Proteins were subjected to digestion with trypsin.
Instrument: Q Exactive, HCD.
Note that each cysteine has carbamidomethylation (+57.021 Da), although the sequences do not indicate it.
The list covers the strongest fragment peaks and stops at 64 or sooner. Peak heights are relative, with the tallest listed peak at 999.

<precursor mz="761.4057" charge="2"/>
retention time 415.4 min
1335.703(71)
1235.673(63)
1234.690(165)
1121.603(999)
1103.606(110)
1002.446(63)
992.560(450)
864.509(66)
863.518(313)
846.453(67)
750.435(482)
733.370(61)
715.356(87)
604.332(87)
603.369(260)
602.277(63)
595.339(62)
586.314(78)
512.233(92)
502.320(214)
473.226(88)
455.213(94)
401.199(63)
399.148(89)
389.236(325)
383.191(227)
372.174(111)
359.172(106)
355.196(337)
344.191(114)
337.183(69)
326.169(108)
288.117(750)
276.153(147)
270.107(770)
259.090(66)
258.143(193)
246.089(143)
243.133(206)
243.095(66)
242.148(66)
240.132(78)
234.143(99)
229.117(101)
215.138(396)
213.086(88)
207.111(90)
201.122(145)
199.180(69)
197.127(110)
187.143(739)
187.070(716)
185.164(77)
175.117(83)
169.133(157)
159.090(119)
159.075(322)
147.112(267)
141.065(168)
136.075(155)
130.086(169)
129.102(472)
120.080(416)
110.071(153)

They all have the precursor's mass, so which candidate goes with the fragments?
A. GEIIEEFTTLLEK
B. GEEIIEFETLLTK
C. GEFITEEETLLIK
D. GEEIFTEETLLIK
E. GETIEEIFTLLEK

Answer: E
Match counts for b and y ions: 6 for A, 2 for B, 2 for C, 2 for D and 13 for E.

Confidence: 0.99
Ion assignments:
* 120.080 = immonium F
* 129.102 = y1-H2O
* 130.086 = y1-NH3
* 147.112 = y1
* 159.075 = a2
* 187.070 = b2
* 187.143 = int(TI-CO)
* 197.127 = int(TI-H2O)
* 215.138 = int(TI)
* 243.133 = int(IE)
* 258.143 = y2-H2O
* 259.090 = int(EE)
* 270.107 = b3-H2O
* 276.153 = y2
* 288.117 = b3
* 372.174 = int(IEE)
* 383.191 = b4-H2O
* 389.236 = y3
* 401.199 = b4
* 502.320 = y4
* 512.233 = b5-H2O
* 603.369 = y5
* 750.435 = y6
* 863.518 = y7
* 992.560 = y8
* 1121.603 = y9
* 1234.690 = y10